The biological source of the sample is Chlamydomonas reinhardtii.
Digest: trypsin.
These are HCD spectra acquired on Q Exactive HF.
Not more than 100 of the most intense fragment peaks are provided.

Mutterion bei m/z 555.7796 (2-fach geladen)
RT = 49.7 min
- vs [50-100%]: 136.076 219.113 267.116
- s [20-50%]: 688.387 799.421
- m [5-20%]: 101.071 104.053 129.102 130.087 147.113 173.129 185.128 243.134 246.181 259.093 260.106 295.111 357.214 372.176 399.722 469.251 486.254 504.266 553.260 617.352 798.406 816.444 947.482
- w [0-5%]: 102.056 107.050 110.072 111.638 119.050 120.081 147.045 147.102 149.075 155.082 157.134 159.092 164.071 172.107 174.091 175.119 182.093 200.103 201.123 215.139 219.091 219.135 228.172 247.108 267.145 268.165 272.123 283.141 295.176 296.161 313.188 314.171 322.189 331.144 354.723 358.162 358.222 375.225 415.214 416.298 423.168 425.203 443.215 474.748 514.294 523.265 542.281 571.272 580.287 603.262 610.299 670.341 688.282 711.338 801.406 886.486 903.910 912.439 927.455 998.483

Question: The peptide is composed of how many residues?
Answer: It contains 9 residues.

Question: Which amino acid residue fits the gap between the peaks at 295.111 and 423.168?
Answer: The difference is 128.057, which corresponds to glutamine (Q), residue mass 128.059.

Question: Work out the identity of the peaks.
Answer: 101.071 Imm-Q, 102.056 Imm-E, 104.053 Imm-M, 129.102 y1-H2O, 130.087 y1-NH3, 136.076 Imm-Y, 147.113 y1, 157.134 internal AL-CO, 172.107 internal QA-CO, 185.128 internal AL, 200.103 internal QA, 215.139 internal LE-CO, 228.172 y2-H2O, 243.134 internal LE, 246.181 y2, 259.093 internal EE, 260.106 internal MQ, 267.116 a2, 295.111 b2, 296.161 internal ALE-H2O, 313.188 internal QAL, 314.171 internal ALE, 331.144 internal MQA, 357.214 y3-H2O, 358.162 internal EEV, 372.176 internal LEE, 375.225 y3, 399.722 y7-H2O^2+, 423.168 b3, 443.215 internal ALEE, 486.254 y4-H2O, 504.266 y4, 617.352 y5, 688.387 y6, 799.421 y7-NH3, 816.444 y7, 947.482 y8

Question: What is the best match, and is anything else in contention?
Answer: YMQALEEVK
Chance of being right: 99%

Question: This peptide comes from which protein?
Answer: Cilia- and flagella-associated protein 58 central coiled coil domain-containing protein (CHLRE_13g584400v5, A8HUA7), residues 459 to 467.

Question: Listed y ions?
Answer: y1, y2, y3, y4, y5, y6, y7 and y8.